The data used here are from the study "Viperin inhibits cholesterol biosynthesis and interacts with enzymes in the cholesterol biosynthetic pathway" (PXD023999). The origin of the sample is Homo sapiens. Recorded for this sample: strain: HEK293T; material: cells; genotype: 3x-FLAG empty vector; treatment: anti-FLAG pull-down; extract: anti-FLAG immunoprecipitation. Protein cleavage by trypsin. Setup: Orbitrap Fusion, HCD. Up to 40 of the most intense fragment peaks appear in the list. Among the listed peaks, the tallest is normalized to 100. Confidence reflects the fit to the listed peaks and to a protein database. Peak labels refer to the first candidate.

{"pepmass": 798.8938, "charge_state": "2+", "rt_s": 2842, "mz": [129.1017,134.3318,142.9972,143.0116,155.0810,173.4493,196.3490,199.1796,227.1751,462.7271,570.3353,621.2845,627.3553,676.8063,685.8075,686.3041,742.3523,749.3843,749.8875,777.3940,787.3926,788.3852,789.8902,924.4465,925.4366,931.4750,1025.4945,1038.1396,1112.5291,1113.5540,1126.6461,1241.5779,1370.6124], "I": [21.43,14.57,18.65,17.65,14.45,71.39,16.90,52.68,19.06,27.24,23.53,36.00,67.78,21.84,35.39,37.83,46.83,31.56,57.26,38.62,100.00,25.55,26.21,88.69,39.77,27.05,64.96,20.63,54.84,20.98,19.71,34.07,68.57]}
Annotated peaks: int GP at 155.0810 | a2 at 199.1796 | b2 at 227.1751 | y8++ at 462.7271 | y5 at 570.3353 | y11++ at 621.2845 | y6 at 627.3553 | y12-H2O++ at 676.8063 | y12++ at 685.8075 | y12++ isotope at 686.3041 | y13++ at 742.3523 | y7 at 787.3926 | precursor-H2O++ at 789.8902 | y8 at 924.4465 | y9 at 1025.4945 | y10 at 1112.5291 | y11 at 1241.5779 | y12 at 1370.6124
Best match: IIEESTHC[+57.0215]GPQAVR
Estimated probability: 0.99
PTMs: carbamidomethylation on C8
Calculated mass: 1595.7726 Da
Precursor error: +0.3 ppm
Bond coverage: 9 of 13
Measured neutral mass: 1595.773 Da
Order not fixed by the main ion series: P10-R14